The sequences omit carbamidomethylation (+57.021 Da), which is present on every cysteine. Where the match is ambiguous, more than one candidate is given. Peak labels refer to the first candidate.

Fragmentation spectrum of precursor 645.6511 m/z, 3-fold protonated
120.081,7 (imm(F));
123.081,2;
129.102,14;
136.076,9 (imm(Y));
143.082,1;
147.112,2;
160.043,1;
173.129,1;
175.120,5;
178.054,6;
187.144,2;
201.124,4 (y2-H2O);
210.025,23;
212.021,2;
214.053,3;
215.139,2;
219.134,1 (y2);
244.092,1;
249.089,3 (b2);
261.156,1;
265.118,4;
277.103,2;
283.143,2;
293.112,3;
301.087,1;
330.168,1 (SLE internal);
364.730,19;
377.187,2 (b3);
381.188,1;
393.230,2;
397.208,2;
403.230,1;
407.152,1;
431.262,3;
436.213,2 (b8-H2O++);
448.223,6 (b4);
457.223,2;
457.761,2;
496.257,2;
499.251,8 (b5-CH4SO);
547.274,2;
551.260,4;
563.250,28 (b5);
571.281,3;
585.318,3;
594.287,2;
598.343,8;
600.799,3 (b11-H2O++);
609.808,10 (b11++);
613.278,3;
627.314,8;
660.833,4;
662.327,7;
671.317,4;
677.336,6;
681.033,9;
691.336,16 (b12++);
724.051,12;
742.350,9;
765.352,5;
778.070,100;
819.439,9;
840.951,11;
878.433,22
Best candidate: TM[Oxidation]KADPTKSLEYFSTLS (confidence 0.90)
Calculated mass: 1933.9343 Da; Intensity explained: 23%; Cleavages seen: 7 of 16; From protein: Peroxiredoxin (CHLRE_02g114600v5, A8I2V3); Protein's organism: Chlamydomonas reinhardtii; Measured neutral mass: 1933.931 Da; Order taken from the database: T1-M2, P6-E11, F13-T15, L16-S17

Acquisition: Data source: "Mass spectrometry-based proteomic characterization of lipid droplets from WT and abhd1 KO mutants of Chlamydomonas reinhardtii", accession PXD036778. Origin (species): Chlamydomonas reinhardtii. Sample details: material: isolated lipid droplets; treatment: nitrogen starvation; genotype: wild type. For digestion, trypsin was used. These spectra were measured on Q Exactive HF.